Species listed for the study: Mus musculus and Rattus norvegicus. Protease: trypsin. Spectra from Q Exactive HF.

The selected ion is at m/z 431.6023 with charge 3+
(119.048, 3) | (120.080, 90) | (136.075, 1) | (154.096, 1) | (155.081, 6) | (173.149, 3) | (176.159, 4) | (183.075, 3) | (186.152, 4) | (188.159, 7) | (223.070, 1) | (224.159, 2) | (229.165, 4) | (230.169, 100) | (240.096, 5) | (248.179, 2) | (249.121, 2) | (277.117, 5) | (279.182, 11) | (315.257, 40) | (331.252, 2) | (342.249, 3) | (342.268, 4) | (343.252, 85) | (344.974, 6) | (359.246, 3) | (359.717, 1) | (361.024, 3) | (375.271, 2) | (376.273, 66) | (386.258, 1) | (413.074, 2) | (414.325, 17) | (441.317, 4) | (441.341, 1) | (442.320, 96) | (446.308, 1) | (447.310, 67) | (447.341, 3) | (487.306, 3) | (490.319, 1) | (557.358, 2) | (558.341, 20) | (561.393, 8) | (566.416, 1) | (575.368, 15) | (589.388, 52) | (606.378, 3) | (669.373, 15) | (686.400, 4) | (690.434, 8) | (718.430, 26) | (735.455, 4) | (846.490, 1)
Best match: [+229.1629]-LVFEQAK[+229.1629]
Confidence: confident, 99%
Formula: C55[13C]8H103N11[15N]2O15 | Calculated mass: 1291.7906 Da | Precursor error: -4.2 ppm | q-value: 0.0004
Annotated peaks:
* 120.080 = F immonium
* 224.159 = y2²⁺
* 230.169 = whole tag
* 249.121 = internal FE-CO
* 277.117 = internal FE
* 315.257 = a1
* 343.252 = b1
* 359.246 = y1-NH3
* 376.273 = y1
* 414.325 = a2
* 442.320 = b2
* 447.310 = y2
* 557.358 = y3-H2O
* 558.341 = y3-NH3
* 561.393 = a3
* 575.368 = y3
* 589.388 = b3
* 686.400 = y4-H2O
* 690.434 = a4
* 718.430 = b4
* 846.490 = b5